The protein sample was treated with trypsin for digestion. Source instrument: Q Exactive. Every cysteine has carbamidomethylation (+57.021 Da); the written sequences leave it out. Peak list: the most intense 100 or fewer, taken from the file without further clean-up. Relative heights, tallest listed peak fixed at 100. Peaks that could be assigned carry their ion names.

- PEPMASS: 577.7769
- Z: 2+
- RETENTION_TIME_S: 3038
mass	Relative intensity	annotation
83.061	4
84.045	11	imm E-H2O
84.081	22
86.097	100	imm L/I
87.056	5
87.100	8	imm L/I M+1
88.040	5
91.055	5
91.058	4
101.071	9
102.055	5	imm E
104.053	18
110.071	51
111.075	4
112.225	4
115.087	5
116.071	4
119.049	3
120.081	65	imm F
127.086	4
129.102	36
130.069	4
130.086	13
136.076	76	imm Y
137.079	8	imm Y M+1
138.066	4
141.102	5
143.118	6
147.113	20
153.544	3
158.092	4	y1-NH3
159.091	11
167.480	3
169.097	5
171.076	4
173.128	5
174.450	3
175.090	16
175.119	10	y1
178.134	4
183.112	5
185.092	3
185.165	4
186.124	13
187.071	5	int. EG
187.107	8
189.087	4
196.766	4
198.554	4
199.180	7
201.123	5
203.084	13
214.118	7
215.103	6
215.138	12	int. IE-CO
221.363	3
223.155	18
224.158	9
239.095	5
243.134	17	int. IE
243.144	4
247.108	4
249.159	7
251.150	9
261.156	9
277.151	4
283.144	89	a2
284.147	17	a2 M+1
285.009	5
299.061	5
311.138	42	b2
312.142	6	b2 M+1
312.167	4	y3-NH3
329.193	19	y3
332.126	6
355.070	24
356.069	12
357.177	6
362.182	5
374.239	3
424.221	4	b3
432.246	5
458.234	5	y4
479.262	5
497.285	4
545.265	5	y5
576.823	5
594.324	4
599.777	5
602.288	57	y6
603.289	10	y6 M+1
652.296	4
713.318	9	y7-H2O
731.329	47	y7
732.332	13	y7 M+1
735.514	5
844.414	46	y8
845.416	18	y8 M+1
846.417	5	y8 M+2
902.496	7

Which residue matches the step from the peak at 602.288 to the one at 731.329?
Taking the difference yields 129.041, in agreement with glutamate (E), residue mass 129.043.

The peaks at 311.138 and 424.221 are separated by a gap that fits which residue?
The gap comes to 113.083. The residue that fits is leucine or isoleucine (L/I), residue mass 113.084.

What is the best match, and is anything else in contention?
FYIEGSEPGR
Certainty: 0.99

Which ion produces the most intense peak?
The signal at m/z 86.097 corresponds to imm L/I, namely the immonium ion of leucine or isoleucine.